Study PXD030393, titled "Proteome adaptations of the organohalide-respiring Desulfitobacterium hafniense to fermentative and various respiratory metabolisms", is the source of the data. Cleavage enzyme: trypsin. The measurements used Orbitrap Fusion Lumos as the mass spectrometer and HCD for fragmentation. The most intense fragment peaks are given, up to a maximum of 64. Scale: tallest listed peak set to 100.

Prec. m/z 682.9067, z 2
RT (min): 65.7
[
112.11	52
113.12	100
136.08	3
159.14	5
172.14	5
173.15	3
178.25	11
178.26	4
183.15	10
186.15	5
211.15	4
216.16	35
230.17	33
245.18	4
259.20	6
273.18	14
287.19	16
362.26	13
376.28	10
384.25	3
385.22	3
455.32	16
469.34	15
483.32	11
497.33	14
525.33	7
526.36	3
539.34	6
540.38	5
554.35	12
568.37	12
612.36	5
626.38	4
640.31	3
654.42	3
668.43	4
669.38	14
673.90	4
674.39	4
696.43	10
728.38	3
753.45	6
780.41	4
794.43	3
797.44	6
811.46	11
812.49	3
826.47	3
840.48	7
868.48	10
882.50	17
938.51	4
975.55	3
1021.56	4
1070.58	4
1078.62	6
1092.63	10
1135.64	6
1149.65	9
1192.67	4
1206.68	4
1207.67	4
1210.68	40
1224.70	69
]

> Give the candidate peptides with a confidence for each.
[TMT6plex]-GIPAGNSYK[TMT6plex] (confidence 0.95)

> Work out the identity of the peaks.
imm Y (136.08); cleaved tag (230.17); a(1) (259.20); b(1) (287.19); y(1) (376.28); a(3) (469.34); b(3) (497.33); y(2) (539.34); a(4) (540.38); b(4) (568.37); y(3) (626.38); parent-H2O 2+ (673.90); parent-NH3 2+ (674.39); y(5)-NH3 (780.41); y(5) (797.44); b(7) (826.47); y(6) (868.48); y(8) (1078.62)

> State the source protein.
Anaerobic dimethyl sulfoxide reductase, A subunit, DmsA/YnfE family (Dhaf_0127, B8FZB3), residues 329 to 337.

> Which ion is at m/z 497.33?
The peak at m/z 497.33 belongs to b(3), i.e. the first 3 residues (GIP), charge 1+.

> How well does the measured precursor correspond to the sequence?
Taking 682.9005 as the calculated m/z, the error equals +9.0 ppm.

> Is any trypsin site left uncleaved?
Missed sites: 0.